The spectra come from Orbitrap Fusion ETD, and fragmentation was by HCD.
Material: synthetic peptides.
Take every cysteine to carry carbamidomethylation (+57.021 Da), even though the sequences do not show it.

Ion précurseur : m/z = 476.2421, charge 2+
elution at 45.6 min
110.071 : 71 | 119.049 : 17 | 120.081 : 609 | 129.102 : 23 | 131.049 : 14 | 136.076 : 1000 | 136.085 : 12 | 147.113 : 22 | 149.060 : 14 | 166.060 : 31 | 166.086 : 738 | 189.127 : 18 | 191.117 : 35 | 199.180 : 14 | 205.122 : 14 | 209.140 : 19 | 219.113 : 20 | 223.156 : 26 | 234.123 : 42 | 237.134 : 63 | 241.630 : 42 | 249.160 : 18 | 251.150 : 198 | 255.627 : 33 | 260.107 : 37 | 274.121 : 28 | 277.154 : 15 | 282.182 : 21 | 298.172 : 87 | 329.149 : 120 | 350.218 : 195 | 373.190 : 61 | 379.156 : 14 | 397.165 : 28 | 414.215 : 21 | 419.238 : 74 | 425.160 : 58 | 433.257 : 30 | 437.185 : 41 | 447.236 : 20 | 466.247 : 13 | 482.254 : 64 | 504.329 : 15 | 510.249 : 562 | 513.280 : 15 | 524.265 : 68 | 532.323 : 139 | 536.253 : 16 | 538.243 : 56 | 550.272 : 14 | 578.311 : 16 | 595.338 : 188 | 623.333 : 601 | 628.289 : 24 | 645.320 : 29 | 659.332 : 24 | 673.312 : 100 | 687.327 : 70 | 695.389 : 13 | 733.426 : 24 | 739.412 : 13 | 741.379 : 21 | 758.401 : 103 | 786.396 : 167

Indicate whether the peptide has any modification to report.
The answer is no.

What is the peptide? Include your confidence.
IHVCLYF
Estimated confidence: 0.99
Alternatives: none found

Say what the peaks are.
136.076 imm Y, 166.086 y1, 120.081 imm F, 623.333 b5, 510.249 b4, 251.150 b2, 350.218 b3, 595.338 a5, 786.396 b6, 329.149 y2, 758.401 a6, 110.071 imm H, 482.254 a4, 237.134 internal HV, 373.190 internal VCL, 437.185 internal CLY, 260.107 internal VC, 255.627 b4 2+, 274.121 internal CL, 397.165 internal HVC, 223.156 a2, 209.140 internal HV-CO, 249.160 internal LY-CO, 536.253 internal VCLY, 277.154 internal LY

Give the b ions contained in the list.
b2, b3, b4, b5 and b6.